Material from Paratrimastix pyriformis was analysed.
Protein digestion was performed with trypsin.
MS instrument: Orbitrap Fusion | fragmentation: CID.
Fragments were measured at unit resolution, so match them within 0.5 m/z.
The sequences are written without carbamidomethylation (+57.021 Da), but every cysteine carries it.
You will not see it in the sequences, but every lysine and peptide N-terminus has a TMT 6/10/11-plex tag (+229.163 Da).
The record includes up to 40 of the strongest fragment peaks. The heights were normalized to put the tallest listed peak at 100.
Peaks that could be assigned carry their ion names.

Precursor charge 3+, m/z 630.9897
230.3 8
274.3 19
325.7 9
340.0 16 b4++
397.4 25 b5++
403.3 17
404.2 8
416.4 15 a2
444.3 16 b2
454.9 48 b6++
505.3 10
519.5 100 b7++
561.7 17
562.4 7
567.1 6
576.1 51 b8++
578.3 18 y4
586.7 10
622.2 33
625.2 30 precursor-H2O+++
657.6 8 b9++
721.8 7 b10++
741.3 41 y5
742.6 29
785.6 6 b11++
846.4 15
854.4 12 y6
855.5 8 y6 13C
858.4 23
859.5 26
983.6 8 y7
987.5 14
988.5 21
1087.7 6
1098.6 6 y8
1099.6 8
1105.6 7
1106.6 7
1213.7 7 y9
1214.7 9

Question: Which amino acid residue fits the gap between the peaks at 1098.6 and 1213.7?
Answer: Observed difference: 115.1. Matching residue: aspartate (D). Residue mass: 115.0.

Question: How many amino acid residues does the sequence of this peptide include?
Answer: Length: 13 residues.

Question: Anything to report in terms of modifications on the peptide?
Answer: Nope.

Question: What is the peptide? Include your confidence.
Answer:
1. LTPHDDEIYQQFR (firm)

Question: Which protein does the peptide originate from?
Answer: Polysaccharide biosynthesis domain-containing protein (PAPYR_4281, A0ABQ8UM80), residues 102 to 114.